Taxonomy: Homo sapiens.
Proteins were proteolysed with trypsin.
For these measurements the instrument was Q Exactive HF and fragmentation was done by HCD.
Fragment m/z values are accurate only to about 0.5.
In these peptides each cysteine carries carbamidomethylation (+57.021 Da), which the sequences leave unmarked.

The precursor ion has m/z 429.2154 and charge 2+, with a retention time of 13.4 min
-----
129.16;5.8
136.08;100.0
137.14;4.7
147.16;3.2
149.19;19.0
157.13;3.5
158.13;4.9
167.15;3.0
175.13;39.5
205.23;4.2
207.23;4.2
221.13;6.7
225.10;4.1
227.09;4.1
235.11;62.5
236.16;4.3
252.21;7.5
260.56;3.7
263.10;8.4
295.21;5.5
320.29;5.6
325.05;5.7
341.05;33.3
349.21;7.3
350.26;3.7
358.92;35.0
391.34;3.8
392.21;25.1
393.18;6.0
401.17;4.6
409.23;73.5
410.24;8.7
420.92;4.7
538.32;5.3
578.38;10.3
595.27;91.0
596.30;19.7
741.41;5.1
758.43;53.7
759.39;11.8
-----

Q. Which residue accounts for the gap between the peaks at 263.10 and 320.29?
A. The spacing comes out at 57.19. That corresponds to glycine (G), residue mass 57.02.

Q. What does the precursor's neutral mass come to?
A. By the relation M = (m/z − 1.00728) × 2, M is 856.416 Da.

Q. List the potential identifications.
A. VYGEPHR [0.99]

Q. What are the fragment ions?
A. immonium Y = 136.08 | y1-H2O = 157.13 | y1-NH3 = 158.13 | y1 = 175.13 | a2 = 235.11 | b2 = 263.10 | y2-NH3 = 295.21 | b3 = 320.29 | y3-NH3 = 392.21 | y3-NH3+i = 393.18 | y3 = 409.23 | y3+i = 410.24 | y4 = 538.32 | y5 = 595.27 | y5+i = 596.30 | y6-NH3 = 741.41 | y6 = 758.43 | y6+i = 759.39

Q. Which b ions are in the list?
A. b2 and b3.

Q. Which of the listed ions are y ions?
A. y1, y3, y4, y5 and y6.

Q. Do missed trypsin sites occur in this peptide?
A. There are none.